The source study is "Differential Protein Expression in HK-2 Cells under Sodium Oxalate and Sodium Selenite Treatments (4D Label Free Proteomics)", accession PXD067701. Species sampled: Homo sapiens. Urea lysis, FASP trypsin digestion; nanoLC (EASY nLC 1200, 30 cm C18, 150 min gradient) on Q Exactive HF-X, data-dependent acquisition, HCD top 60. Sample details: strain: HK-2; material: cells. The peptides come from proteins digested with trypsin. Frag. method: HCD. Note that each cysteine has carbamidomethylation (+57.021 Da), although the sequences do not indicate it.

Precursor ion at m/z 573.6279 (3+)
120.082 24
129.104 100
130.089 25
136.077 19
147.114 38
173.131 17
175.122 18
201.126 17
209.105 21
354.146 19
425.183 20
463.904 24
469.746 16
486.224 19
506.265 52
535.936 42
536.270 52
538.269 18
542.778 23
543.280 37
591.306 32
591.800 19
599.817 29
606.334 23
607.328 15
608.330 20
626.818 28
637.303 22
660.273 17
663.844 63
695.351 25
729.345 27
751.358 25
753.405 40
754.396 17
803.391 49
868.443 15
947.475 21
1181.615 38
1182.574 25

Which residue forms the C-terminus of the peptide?
Lysine, i.e. K.

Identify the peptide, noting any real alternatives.
ISEHAPHGHFVTCVK
Confidence: very strong

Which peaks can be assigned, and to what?
y1-18: 129.104
y14^2: 803.391
y6: 753.405
y1: 147.114
y10: 1181.615
y10^2: 591.306
y11^2: 626.818
y13-17^2: 751.358
y1-17: 130.089
y12^2: 695.351
imm F: 120.082
y12^3: 463.904
y5: 606.334
y9^2: 542.778
y8: 947.475
SEHA internal: 425.183
SEH internal: 354.146
b5: 538.269
a2: 173.131
b2: 201.126